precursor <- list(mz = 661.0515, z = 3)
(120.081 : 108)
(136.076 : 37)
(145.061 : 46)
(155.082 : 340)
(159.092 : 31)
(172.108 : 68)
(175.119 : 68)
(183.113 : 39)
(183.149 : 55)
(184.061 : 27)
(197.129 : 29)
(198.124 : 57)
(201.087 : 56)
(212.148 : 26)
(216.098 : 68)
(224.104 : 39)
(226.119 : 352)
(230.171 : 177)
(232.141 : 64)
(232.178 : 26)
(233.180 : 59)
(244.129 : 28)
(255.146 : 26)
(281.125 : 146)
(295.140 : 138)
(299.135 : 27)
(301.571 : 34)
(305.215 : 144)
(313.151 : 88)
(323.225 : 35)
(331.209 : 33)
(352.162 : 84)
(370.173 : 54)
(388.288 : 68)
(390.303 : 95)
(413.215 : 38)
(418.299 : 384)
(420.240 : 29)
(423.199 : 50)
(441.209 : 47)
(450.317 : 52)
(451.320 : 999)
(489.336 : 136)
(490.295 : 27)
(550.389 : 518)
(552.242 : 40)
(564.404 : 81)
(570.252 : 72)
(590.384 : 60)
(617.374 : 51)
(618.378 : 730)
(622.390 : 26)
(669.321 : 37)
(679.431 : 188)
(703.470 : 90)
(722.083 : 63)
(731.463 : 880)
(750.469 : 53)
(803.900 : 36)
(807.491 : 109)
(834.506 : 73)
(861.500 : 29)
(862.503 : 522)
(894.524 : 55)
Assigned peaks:
  451.320 y1 +K(tmtpro)
  550.389 y2 +V
  679.431 y3 +E
  750.469 y4 +A
  807.491 y5 +G
  894.524 y6 +S
  418.299 b1 +(tmtpro)-I
  489.336 b2 +A
  618.378 b3 +E
  731.463 b4 +L
  862.503 b5 +M
  390.303 a1
  590.384 a3
  703.470 a4
  834.506 a5
  145.061 internal-SG
  155.082 internal-PG
  201.087 internal-AE
  216.098 internal-GAS
  226.119 internal-PGA
  313.151 internal-PGAS
  370.173 internal-PGASG
  441.209 internal-PGASGA
  305.215 whole tag
Proposed sequence: (tmtpro)-IAELMPGASGAEVK(tmtpro) - confident, 99%
Modifications: a TMTpro tag on the N-terminus and a TMTpro tag on K14 | Calculated mass: 1980.1211 Da | Precursor error: +5.8 ppm | Bond coverage: 11 of 13 | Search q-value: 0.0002 | Protein: 26S proteasome regulatory subunit 8 (Psmc5, P62198) | Residues: 347-360 | Organism: Rattus norvegicus | Neutral mass: 1980.133 Da | Order taken from the database: P6-A8

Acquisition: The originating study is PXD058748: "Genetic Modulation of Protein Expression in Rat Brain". The sample was prepared from Rattus norvegicus. The sample: material: whole brain. Protease: trypsin. These are HCD spectra acquired on Orbitrap Fusion.